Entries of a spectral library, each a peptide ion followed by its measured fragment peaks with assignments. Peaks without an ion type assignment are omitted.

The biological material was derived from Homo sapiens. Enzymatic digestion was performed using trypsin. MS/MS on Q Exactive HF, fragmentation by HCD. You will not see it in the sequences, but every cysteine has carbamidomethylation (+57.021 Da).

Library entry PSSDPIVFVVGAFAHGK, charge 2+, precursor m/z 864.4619
120.081 = 212 = imm F
129.102 = 285 = y1-H2O
130.087 = 94 = y1-NH3
147.113 = 163 = y1
157.098 = 96 = a2
167.082 = 66 = b2-H2O
183.150 = 141 = internal PI-CO
185.092 = 204 = b2
204.134 = 61 = y2
211.144 = 153 = internal PI
213.087 = 72 = internal DP
254.114 = 113 = b3-H2O
272.125 = 74 = b3
310.212 = 130 = internal PIV
341.193 = 163 = y3
369.140 = 145 = b4-H2O
387.151 = 999 = b4
412.230 = 133 = y4
457.283 = 78 = internal PIVF
484.208 = 102 = b5
556.347 = 102 = internal PIVFV
559.297 = 96 = y5
569.290 = 84 = a6
579.277 = 54 = b6-H2O
597.288 = 172 = b6
630.337 = 46 = y6
668.358 = 67 = a7
671.387 = 95 = y13++
687.360 = 356 = y7
696.355 = 243 = b7
786.422 = 377 = y8
843.427 = 104 = b8
885.496 = 292 = y9
924.473 = 45 = b9-H2O
942.494 = 91 = b9
1032.564 = 766 = y10
1131.635 = 434 = y11
1244.713 = 97 = y12
1341.770 = 657 = y13
1456.794 = 64 = y14
1543.840 = 83 = y15
1630.862 = 68 = y16
Confidence in the match: confident